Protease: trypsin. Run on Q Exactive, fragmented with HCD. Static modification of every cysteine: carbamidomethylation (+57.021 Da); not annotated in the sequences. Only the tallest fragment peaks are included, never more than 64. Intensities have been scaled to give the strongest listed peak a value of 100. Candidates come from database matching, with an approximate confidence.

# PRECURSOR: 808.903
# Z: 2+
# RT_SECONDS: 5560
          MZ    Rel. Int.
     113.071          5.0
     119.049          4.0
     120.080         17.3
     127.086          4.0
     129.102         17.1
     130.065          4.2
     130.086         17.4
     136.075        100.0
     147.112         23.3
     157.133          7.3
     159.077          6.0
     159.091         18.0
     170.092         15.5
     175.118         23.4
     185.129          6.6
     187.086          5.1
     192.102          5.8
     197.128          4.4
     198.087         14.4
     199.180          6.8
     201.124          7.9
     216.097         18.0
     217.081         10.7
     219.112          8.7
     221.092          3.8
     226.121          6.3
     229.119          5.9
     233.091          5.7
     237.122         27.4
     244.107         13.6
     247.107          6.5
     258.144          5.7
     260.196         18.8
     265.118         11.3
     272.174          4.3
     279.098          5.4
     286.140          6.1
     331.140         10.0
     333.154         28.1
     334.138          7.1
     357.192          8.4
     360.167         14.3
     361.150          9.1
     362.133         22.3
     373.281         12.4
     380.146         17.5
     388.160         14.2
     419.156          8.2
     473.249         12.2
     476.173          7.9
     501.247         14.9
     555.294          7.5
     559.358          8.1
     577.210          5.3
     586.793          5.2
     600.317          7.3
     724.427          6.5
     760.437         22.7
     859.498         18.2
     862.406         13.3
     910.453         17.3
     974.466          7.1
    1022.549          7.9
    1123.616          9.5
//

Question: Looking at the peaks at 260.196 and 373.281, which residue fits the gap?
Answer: The gap equals 113.085 and corresponds to leucine or isoleucine (L/I), which has a residue mass of 113.084.

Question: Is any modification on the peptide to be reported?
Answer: No, none.

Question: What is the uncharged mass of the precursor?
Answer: That works out to 1615.791 Da: (m/z − 1.00728) × 2.

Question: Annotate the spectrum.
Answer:
147.112	y1
260.196	y2
373.281	y3
559.358	y4
760.437	y7
859.498	y8
1123.616	y10
216.097	b3
129.102	y1-H2O
130.086	y1-NH3
198.087	b3-H2O
361.150	b4-H2O
476.173	b5-H2O
331.140	SGW internal
357.192	GWL internal
362.133	TYD-H2O internal
380.146	TYD internal
388.160	GSGW internal
136.075	immonium Y
159.091	immonium W

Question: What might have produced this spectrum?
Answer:
* GGTYDTYVGSGWLIK (confidence 0.99)

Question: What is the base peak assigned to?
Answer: The ion at m/z 136.075 is immonium Y, corresponding to the immonium ion of tyrosine.